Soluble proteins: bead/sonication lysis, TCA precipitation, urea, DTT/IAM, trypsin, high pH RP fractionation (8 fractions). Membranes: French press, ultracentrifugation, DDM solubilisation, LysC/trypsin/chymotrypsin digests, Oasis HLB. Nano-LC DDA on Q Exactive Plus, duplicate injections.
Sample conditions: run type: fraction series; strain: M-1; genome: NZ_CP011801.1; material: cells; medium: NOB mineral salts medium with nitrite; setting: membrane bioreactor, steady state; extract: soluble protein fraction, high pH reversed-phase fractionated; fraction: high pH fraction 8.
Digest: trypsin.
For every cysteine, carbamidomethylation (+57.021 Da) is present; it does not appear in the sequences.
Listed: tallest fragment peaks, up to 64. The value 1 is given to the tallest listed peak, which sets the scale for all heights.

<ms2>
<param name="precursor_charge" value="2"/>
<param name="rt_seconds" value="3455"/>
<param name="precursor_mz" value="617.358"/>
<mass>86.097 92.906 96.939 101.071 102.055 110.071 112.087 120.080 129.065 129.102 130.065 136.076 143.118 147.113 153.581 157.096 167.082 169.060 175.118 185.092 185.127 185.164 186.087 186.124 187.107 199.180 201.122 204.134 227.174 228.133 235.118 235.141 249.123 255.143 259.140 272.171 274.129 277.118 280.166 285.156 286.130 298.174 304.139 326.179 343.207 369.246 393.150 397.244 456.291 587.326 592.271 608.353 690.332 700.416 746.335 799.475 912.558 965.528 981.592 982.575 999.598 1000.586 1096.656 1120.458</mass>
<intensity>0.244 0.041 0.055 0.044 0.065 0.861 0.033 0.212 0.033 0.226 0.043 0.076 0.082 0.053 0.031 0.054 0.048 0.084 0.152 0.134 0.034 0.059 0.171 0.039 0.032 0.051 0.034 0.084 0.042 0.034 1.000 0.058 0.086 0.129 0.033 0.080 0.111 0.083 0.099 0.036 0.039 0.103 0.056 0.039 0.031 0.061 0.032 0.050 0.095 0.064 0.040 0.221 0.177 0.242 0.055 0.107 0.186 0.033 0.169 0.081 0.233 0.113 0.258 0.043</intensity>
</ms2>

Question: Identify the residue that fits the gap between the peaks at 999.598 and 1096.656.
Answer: The spacing comes out at 97.058. That corresponds to proline (P), residue mass 97.053.

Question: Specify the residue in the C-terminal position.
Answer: R, that is, arginine.

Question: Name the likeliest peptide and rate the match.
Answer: HPSLVLMLAPR 99%

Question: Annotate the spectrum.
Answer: Imm-L/I at 86.097, Imm-H at 110.071, Imm-R-NH3 at 112.087, internal PS-CO at 157.096, internal PS-H2O at 167.082, y(1) at 175.118, internal PS at 185.092, internal LA at 185.127, internal SL at 201.122, b(2) at 235.118, y(2)-NH3 at 255.143, y(2) at 272.171, internal PSL-H2O at 280.166, internal PSL at 298.174, b(3)-H2O at 304.139, y(3)-NH3 at 326.179, y(3) at 343.207, internal PSLV at 397.244, y(4) at 456.291, y(5) at 587.326, precursor-H2O²⁺ at 608.353, y(6) at 700.416, y(9)-H2O at 981.592, y(9)-NH3 at 982.575, y(9) at 999.598, y(10) at 1096.656

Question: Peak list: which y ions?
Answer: y1, y2, y3, y4, y5, y6, y9 and y10.

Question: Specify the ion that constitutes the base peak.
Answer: Peak at m/z 235.118, assigned b(2): the first 2 residues (HP), charge 1+.